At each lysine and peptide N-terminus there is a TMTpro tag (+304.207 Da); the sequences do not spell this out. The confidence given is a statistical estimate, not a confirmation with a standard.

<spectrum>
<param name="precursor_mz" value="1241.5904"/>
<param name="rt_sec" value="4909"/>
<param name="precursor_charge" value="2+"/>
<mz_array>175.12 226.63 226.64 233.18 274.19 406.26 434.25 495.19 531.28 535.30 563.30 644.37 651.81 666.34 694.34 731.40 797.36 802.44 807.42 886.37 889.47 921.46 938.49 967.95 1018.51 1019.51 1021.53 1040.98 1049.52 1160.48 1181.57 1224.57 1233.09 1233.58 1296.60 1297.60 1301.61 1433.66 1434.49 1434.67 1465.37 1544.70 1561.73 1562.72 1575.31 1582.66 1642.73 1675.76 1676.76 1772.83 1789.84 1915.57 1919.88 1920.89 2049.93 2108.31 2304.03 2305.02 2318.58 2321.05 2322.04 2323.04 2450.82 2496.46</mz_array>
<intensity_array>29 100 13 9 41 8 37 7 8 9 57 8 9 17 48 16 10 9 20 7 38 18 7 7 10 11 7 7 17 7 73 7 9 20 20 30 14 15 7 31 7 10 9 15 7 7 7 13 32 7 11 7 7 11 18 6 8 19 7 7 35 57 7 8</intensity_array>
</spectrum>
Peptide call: EEMLNQHDYESASLQEVR
ID confidence: 0.99
Modifications: only the fixed ones; Matched intensity: 59%; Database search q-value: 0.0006; Protein: Alpha-actinin-3 (Actn3, O88990); Protein positions: 427-444; Measured neutral mass: 2481.166 Da
Labelled peaks: 175.12 y1 | 274.19 y2 | 406.26 a1 | 434.25 b1 | 495.19 NQHD internal | 531.28 y4 | 535.30 a2 | 563.30 b2 | 644.37 y5 | 666.34 a3 | 694.34 b3 | 731.40 y6 | 797.36 b10++ | 802.44 y7 | 807.42 b4 | 889.47 y8 | 921.46 b5 | 1018.51 y9 | 1019.51 y9 M+1 | 1021.53 a6 | 1049.52 b6 | 1181.57 y10 | 1233.09 parent-NH3++ | 1233.58 parent-NH3++ M+1 | 1296.60 y11 | 1297.60 y11 M+1 | 1301.61 b8 | 1433.66 y12 | 1544.70 y13-NH3 | 1561.73 y13 | 1562.72 y13 M+1 | 1675.76 y14 | 1919.88 y16 | 1920.89 y16 M+1

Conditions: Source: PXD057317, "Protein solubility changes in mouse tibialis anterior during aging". The sample was prepared from Mus musculus. Sample details: material: tibialis anterior muscle; fraction: 30. Digestion protease: trypsin. Mass spectrometer: Orbitrap Exploris 480. Fragmentation method: HCD.